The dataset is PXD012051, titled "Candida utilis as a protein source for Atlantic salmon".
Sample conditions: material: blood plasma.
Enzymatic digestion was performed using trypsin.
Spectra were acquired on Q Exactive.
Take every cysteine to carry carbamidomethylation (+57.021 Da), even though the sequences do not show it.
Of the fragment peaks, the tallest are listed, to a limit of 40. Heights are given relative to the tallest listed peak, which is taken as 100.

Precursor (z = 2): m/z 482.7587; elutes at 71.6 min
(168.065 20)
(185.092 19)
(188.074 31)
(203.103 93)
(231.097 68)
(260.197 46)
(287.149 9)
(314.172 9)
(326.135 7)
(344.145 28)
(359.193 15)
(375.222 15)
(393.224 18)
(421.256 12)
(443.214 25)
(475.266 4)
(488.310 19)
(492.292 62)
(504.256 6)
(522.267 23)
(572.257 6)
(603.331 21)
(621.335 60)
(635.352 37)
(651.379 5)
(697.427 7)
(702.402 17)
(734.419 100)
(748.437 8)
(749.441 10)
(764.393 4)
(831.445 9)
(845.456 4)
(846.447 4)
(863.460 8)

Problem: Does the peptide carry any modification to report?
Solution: No reportable modification.

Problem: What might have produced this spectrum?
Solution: TELEAFRV - 99%

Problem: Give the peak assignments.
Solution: a2 at 203.103 | b2 at 231.097 | int LEA at 314.172 | y3 at 421.256 | int ELEA at 443.214 | y4-NH3 at 475.266 | y4 at 492.292 | int EAFR at 504.256 | y5 at 621.335 | y6 at 734.419 | y7-H2O at 845.456 | y7 at 863.460

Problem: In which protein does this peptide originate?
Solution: Apolipoprotein A-I (APOA1, B5XBH3), residues 152 to 159.

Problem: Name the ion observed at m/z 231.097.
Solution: Ion: b2. m/z: 231.097. Corresponds to the first 2 residues (TE), charge 1+.

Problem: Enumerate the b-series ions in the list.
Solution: b2.